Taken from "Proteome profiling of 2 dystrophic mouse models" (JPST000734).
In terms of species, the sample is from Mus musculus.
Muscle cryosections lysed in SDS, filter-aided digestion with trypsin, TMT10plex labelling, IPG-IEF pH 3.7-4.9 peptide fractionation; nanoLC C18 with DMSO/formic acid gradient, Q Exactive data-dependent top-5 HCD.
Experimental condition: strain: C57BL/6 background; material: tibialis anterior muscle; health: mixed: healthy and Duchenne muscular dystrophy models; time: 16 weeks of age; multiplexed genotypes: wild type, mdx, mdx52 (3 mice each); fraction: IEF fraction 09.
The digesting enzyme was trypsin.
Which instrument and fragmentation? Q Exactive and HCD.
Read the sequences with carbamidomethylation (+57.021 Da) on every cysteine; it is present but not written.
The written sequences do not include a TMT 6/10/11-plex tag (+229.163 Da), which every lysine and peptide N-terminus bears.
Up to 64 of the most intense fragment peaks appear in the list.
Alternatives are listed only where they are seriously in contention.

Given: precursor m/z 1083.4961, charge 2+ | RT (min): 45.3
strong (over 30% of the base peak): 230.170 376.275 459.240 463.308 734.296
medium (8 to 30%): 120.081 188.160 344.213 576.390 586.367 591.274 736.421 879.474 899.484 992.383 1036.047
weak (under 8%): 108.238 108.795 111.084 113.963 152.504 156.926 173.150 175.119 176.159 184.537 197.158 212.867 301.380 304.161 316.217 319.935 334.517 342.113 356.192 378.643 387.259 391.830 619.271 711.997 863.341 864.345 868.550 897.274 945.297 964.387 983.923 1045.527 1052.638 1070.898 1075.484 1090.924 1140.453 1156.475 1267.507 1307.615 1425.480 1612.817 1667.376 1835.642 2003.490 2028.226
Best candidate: NDCDEEFQYCLSK
Certainty: 99%
Other contenders: n/a
Elemental formula: C86[13C]8H142N20[15N]2O32S2
Calculated monoisotopic mass: 2164.9811 Da
Error: -1.6 ppm
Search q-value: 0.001
Observed mass: 2164.978 Da
Fragment annotation:
ion	m/z
immonium F	120.081
cleaved tag	230.170
a1	316.217
b1	344.213
y1	376.275
b2	459.240
y2	463.308
y3	576.390
a3	591.274
b3	619.271
b4	734.296
y4	736.421
b5	863.341
b5 13C	864.345
y5	899.484
a6	964.387
b6	992.383
b8	1267.507